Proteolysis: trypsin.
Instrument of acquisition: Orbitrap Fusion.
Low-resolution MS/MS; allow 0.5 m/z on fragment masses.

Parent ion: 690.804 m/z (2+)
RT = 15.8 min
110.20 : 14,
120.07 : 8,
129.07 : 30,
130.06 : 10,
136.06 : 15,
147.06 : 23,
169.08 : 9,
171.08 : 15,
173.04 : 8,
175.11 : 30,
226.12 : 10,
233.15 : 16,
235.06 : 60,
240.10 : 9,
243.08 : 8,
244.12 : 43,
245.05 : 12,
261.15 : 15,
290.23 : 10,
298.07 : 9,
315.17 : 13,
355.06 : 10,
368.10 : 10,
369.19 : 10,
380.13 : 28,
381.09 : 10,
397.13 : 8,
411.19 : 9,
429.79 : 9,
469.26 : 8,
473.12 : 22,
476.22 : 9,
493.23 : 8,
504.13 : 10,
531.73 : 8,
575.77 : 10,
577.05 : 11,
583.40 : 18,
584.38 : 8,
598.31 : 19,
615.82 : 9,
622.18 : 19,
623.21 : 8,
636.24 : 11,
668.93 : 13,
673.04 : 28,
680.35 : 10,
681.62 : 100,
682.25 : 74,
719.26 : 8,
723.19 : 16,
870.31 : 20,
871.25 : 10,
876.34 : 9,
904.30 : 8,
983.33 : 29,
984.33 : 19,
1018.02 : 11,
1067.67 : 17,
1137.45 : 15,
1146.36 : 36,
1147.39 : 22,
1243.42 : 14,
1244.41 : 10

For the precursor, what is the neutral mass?
It is 1379.593 Da, since (m/z − 1.00728) × 2 gives that value.

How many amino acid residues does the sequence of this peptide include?
Residue count: 11.

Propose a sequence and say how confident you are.
1) HPYLFSC[+57.0215]GEDR | 0.99

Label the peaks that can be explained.
175.11 y1, 290.23 y2, 476.22 y4, 636.24 y5, 723.19 y6, 870.31 y7, 983.33 y8, 1146.36 y9, 1243.42 y10, 622.18 y10^2, 235.06 b2, 380.13 b3-H2O, 493.23 b4-H2O, 681.62 parent-H2O^2, 120.07 imm F, 136.06 imm Y, 381.09 b3-H2O iso1, 871.25 y7 iso1, 984.33 y8 iso1, 1147.39 y9 iso1, 1244.41 y10 iso1